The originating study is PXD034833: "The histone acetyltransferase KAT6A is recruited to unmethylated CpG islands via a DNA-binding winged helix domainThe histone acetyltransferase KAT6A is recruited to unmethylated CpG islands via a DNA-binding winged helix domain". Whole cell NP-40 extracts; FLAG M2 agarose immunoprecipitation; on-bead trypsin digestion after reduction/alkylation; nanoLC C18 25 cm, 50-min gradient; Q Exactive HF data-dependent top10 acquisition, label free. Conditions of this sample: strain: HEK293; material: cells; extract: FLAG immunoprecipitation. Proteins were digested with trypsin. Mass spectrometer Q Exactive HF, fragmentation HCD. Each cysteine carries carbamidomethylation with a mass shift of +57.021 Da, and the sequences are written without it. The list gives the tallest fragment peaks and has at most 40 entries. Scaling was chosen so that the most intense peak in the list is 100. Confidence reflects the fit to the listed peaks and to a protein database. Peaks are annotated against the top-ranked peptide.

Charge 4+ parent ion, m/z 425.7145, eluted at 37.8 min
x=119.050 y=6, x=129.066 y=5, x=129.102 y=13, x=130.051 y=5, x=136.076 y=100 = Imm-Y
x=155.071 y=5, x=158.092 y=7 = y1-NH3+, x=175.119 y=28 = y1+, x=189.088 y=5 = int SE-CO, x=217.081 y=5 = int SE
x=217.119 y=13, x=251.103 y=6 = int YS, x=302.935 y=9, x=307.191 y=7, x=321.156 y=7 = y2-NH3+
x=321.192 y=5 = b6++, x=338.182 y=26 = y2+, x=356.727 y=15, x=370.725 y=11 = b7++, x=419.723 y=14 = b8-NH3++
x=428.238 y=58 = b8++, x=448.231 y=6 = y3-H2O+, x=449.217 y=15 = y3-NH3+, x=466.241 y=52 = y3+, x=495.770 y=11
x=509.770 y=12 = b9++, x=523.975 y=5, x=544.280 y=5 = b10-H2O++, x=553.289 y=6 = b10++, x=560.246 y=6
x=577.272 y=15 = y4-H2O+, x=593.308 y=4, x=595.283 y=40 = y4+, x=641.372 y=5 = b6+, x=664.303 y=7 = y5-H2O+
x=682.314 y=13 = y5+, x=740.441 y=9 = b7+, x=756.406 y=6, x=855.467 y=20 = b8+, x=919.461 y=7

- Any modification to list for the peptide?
  Negative.

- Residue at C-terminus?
  Arginine (R)

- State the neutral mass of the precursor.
  The m/z less the proton mass (1.00728), all multiplied by 4, is 1698.829 Da.

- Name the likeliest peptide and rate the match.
  KARGEVVDYSEQYR
Probability: 99%

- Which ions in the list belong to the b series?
  b6, b7, b8, b9 and b10.